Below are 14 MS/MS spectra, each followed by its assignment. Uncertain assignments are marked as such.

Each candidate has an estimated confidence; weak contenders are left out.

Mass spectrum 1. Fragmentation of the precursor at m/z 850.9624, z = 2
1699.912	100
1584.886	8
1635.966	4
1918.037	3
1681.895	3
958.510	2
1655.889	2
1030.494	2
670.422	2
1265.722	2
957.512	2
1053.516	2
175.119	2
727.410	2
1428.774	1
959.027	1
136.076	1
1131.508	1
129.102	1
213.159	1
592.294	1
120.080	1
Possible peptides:
1) DRYPGVQVDILATPR selected as M+1 (0.90)
Fragment annotation:
175.119	y1
670.422	y6
1265.722	y12
1584.886	y14
1030.494	b9
1699.912	prec
136.076	immonium Y

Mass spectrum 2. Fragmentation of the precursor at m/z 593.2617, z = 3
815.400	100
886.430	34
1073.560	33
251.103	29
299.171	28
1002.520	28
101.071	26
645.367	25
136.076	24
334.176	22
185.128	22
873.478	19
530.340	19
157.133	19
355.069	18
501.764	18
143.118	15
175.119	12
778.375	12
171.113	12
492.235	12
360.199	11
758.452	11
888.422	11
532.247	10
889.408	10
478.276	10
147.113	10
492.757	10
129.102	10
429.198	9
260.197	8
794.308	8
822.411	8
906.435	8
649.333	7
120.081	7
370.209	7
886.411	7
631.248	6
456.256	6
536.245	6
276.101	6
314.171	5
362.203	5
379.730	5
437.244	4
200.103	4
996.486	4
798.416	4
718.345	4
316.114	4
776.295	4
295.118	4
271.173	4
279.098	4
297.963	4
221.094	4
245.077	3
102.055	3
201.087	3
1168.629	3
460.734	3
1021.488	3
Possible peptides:
1) QHDSYYPPADM[Oxidation]PPSR selected as M+1 (0.60)
Fragment annotation:
175.119	y1
456.256	y4
886.411	y8
492.235	y9++
631.248	b5
794.308	b6
822.411	y8-CH4SO
776.295	b6-H2O
101.071	a1
136.076	immonium Y

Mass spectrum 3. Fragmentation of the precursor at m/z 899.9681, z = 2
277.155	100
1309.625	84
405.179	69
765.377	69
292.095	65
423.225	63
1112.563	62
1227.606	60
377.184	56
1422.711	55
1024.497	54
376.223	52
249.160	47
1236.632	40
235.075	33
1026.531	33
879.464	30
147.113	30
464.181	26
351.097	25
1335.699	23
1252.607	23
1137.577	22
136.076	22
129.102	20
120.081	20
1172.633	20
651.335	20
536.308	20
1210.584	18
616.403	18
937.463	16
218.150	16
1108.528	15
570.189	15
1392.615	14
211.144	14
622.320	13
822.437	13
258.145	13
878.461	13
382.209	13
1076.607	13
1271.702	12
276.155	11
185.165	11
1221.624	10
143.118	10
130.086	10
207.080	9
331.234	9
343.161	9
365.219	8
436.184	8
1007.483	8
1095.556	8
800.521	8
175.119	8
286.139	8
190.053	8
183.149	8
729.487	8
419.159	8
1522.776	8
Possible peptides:
1) LYVLGDISDSIEQFAK selected as M+1 (0.99)
Fragment annotation:
147.113	y1
218.150	y2
365.219	y3
622.320	y5
822.437	y7
937.463	y8
1024.497	y9
1137.577	y10
1252.607	y11
1309.625	y12
1422.711	y13
277.155	b2
376.223	b3
129.102	y1-H2O
130.086	y1-NH3
249.160	a2
286.139	int(LGD)
405.179	int(EQF)
120.081	immonium F
136.076	immonium Y

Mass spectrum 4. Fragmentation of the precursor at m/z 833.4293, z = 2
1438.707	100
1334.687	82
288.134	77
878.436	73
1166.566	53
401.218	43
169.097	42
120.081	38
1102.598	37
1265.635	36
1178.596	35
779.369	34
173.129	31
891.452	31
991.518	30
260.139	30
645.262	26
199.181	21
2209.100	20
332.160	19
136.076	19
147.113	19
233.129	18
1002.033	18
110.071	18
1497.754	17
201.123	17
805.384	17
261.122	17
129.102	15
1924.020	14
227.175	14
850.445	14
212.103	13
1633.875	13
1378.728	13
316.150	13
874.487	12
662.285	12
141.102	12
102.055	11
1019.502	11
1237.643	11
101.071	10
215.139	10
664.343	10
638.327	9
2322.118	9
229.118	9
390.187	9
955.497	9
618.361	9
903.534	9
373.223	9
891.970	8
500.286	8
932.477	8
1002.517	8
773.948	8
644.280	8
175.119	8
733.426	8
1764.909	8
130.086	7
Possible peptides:
1) [Delta:H(2)C(2)]-NFLVFQGDVESVASK (0.35)
Fragment annotation:
147.113	y1
1019.502	y10
1166.566	y11
1265.635	y12
1378.728	y13
288.134	b2
401.218	b3
500.286	b4
129.102	y1-H2O
130.086	y1-NH3
260.139	a2
373.223	a3
316.150	int(VES)
101.071	immonium Q
102.055	immonium E
120.081	immonium F

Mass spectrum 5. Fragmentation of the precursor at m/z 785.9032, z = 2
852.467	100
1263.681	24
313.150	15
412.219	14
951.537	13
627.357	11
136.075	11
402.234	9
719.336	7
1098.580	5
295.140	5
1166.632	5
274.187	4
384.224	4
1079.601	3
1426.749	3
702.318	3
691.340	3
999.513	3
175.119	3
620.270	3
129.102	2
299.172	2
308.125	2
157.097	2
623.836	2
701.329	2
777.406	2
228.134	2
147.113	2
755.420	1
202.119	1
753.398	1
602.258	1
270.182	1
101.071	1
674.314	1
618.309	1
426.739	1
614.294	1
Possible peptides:
1) SGYPSQVPQPGGAVAR (0.99)
Fragment annotation:
175.119	y1
627.357	y7
755.420	y8
852.467	y9
426.739	y9++
951.537	y10
1079.601	y11
1166.632	y12
1263.681	y13
1426.749	y14
308.125	b3
620.270	b6
719.336	b7
623.836	y13-NH3++
602.258	b6-H2O
701.329	b7-H2O
702.318	b7-NH3
691.340	a7
228.134	int(QV)
295.140	int(PSQ-H2O)
299.172	int(GAVA)
313.150	int(PSQ)
412.219	int(PSQV)
101.071	immonium Q
136.075	immonium Y

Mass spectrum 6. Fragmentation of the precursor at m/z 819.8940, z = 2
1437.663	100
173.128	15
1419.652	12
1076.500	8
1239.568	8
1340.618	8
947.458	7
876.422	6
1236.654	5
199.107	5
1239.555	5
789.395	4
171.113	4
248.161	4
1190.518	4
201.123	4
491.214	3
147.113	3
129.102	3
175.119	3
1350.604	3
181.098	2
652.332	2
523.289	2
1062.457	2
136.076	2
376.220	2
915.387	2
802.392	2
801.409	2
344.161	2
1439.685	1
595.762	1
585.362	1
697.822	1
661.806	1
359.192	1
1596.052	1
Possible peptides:
1) SLPTYEASHEFQTK selected as M+1 (0.99)
Fragment annotation:
147.113	y1
248.161	y2
376.220	y3
523.289	y4
652.332	y5
789.395	y6
876.422	y7
947.458	y8
1076.500	y9
1239.568	y10
1340.618	y11
1437.663	y12
201.123	b2
129.102	y1-H2O
359.192	y3-NH3
661.806	y11-H2O++
1419.652	y12-H2O
173.128	a2
171.113	int(PT-CO)
181.098	int(PT-H2O)
199.107	int(PT)
491.214	int(PTYE)
136.076	immonium Y

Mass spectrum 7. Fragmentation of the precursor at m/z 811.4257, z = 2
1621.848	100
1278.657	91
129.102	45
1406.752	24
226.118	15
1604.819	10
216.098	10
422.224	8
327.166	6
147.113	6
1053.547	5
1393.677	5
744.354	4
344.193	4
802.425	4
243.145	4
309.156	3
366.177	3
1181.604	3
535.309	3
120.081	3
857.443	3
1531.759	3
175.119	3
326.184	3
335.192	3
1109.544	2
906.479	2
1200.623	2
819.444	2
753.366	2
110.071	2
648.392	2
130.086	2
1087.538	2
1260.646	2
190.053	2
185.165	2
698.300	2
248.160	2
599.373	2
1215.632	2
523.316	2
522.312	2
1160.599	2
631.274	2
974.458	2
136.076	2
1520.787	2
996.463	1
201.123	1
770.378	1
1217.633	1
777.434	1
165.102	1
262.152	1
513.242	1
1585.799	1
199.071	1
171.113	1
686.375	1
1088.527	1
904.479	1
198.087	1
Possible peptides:
1) TNKPQFQ[Deamidated]EIISSTK (0.99)
Fragment annotation:
147.113	y1
248.160	y2
335.192	y3
422.224	y4
535.309	y5
648.392	y6
777.434	y7
906.479	y8
1053.547	y9
1181.604	y10
1278.657	y11
1406.752	y12
1520.787	y13
216.098	b2
344.193	b3
974.458	b8
1087.538	b9
1200.623	b10
129.102	y1-H2O
130.086	y1-NH3
1260.646	y11-H2O
198.087	b2-H2O
199.071	b2-NH3
326.184	b3-H2O
327.166	b3-NH3
802.425	prec-H2O++
1621.848	prec
201.123	int(IS)
226.118	int(PQ)
243.145	int(NK)
631.274	int(PQFQ[Deamidated]E)
744.354	int(PQFQ[Deamidated]EI)
120.081	immonium F

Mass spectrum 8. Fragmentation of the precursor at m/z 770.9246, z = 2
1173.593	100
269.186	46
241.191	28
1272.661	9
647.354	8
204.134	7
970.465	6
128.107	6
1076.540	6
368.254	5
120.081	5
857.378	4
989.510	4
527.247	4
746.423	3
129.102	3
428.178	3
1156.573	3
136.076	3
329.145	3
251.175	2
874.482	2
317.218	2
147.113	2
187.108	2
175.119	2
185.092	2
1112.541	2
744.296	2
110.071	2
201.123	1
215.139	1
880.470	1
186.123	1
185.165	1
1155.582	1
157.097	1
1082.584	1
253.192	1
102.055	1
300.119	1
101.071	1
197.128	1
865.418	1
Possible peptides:
1) [Acetyl]-LLVPSDQVGC[Carbamidomethyl]IIGK (0.80)
Fragment annotation:
147.113	y1
204.134	y2
317.218	y3
647.354	y6
746.423	y7
874.482	y8
989.510	y9
1076.540	y10
1173.593	y11
1272.661	y12
269.186	b2
368.254	b3
129.102	y1-H2O
186.123	y2-H2O
187.108	y2-NH3
1155.582	y11-H2O
1156.573	y11-NH3
251.175	b2-H2O
128.107	a1
241.191	a2
157.097	int(VG)
185.092	int(PS)
197.128	int(VP)
300.119	int(PSD)
428.178	int(PSDQ)
527.247	int(PSDQV)
101.071	immonium Q

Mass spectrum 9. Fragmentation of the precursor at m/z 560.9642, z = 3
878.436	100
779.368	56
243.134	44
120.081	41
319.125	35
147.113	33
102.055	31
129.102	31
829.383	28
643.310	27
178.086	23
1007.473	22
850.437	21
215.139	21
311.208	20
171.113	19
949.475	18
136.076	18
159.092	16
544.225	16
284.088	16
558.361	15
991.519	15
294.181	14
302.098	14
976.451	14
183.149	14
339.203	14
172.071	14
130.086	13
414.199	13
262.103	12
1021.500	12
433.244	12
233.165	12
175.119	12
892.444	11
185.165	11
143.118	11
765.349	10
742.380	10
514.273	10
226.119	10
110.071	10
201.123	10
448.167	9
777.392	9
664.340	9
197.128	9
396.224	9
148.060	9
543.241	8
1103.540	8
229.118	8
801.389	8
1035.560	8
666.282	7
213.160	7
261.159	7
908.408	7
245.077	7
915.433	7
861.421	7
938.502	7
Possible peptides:
1) IFESAPPPVVEGGPAGR selected as M+1 (0.85)
Fragment annotation:
175.119	y1
514.273	y6
643.310	y7
1035.560	y11
261.159	b2
742.380	b7
938.502	b9
233.165	a2
102.055	immonium E
120.081	immonium F

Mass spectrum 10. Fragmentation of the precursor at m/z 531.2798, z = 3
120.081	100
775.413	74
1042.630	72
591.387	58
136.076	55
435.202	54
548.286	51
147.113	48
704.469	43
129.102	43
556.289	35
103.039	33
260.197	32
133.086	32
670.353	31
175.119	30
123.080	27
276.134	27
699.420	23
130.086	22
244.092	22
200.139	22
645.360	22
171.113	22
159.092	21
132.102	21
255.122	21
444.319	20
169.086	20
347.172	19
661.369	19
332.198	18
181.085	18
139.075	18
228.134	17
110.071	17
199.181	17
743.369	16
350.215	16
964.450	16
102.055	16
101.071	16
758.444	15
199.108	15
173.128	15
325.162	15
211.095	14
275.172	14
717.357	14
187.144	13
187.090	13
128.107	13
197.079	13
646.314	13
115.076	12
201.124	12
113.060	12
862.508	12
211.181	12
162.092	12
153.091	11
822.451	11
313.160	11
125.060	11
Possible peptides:
1) FQALADAVNLIC[Carbamidomethyl]GAK selected as M+1 (0.90)
Fragment annotation:
147.113	y1
275.172	y3
435.202	y4
548.286	y5
661.369	y6
775.413	y7
276.134	b2
347.172	b3
646.314	b6
717.357	b7
129.102	y1-H2O
130.086	y1-NH3
200.139	y2-H2O
201.124	y2-NH3
101.071	immonium Q
120.081	immonium F

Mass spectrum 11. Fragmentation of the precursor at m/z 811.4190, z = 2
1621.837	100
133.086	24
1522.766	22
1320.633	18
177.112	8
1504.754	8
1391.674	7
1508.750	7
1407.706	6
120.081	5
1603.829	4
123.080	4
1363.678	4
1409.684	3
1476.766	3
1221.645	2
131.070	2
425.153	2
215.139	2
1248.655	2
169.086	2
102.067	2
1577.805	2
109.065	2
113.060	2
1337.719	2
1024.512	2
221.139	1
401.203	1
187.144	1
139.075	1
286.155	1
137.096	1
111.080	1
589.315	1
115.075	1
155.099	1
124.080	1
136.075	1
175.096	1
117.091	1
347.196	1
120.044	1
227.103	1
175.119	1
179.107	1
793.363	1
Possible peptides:
1) ITGEILEIVAGADALV with a calcium ion in place of two protons (+37.947 Da); the site is not settled (0.40)
Fragment annotation:
1221.645	y12
1407.706	y14
1508.750	y15
215.139	b2
401.203	b4
1320.633	b13
1391.674	b14
1504.754	b15
187.144	a2
1363.678	a14
1476.766	a15
1621.837	prec

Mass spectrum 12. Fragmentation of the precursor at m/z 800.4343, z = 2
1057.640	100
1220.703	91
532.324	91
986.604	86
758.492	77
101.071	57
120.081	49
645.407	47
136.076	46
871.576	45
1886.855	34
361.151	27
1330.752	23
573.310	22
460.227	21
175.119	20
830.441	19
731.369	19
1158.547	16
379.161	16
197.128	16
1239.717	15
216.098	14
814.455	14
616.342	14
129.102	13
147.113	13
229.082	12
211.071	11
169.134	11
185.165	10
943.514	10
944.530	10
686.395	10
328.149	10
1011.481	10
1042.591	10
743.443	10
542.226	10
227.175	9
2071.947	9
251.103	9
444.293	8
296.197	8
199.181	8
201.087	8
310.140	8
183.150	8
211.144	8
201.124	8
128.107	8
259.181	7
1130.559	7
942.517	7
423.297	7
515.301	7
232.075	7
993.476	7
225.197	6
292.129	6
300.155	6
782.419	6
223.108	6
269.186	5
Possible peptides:
1) YSQYADILLPLFR selected as M+1 (0.99)
Fragment annotation:
175.119	y1
532.324	y4
645.407	y5
758.492	y6
871.576	y7
986.604	y8
1057.640	y9
1220.703	y10
251.103	b2
379.161	b3
542.226	b4
515.301	y4-NH3
1330.752	y11-H2O
361.151	b3-H2O
223.108	a2
183.150	int(LP-CO)
199.181	int(IL-CO)
211.144	int(LP)
216.098	int(SQ)
227.175	int(IL)
292.129	int(QY)
300.155	int(ADI)
101.071	immonium Q
120.081	immonium F
136.076	immonium Y

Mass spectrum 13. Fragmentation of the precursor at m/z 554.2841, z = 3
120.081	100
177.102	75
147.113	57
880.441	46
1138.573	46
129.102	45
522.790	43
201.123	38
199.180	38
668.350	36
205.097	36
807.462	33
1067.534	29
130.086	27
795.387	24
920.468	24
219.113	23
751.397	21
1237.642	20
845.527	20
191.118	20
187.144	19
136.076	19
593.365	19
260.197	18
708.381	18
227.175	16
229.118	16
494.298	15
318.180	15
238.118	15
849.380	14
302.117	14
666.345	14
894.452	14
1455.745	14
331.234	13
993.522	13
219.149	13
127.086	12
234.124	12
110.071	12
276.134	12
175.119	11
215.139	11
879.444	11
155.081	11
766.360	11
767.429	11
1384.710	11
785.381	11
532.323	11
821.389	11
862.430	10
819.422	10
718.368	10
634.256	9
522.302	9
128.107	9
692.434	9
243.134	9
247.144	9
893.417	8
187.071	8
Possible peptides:
1) GFAFVAFTTKDEAQK selected as M+1 (0.99)
Fragment annotation:
147.113	y1
718.368	y6
819.422	y7
920.468	y8
1067.534	y9
1138.573	y10
1237.642	y11
1384.710	y12
1455.745	y13
205.097	b2
276.134	b3
129.102	y1-H2O
130.086	y1-NH3
177.102	a2
318.180	int(AFV)
120.081	immonium F

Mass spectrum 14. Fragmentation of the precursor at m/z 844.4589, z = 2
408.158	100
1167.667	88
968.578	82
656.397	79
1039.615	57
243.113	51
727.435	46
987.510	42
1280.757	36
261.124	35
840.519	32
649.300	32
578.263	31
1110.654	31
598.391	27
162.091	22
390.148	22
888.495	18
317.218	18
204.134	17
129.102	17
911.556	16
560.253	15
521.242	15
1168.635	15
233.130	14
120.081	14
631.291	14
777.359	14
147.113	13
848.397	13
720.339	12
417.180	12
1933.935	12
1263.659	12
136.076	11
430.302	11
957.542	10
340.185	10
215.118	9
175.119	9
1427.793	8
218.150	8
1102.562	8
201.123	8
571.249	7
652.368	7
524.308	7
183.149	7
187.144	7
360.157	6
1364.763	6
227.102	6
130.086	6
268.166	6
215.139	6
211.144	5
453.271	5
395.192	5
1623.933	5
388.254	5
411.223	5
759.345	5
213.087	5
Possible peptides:
1) [Acetyl]-FAM[Oxidation]LGAAGAIAPEILGK (0.70)
Fragment annotation:
147.113	y1
204.134	y2
317.218	y3
430.302	y4
656.397	y6
727.435	y7
840.519	y8
911.556	y9
968.578	y10
1039.615	y11
1110.654	y12
1167.667	y13
1280.757	y14
1427.793	y15
261.124	b2
408.158	b3
521.242	b4
578.263	b5
649.300	b6
720.339	b7
777.359	b8
848.397	b9
129.102	y1-H2O
130.086	y1-NH3
243.113	b2-H2O
390.148	b3-H2O
560.253	b5-H2O
631.291	b6-H2O
759.345	b8-H2O
162.091	a1
233.130	a2
227.102	int(PE)
340.185	int(PEI)
411.223	int(IAPE)
453.271	int(PEIL)
120.081	immonium F

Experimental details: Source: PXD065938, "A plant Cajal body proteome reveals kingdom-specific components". Biological source: Nicotiana benthamiana. The proteins were cleaved with trypsin. Note that fragments of known charge are reported as if singly charged.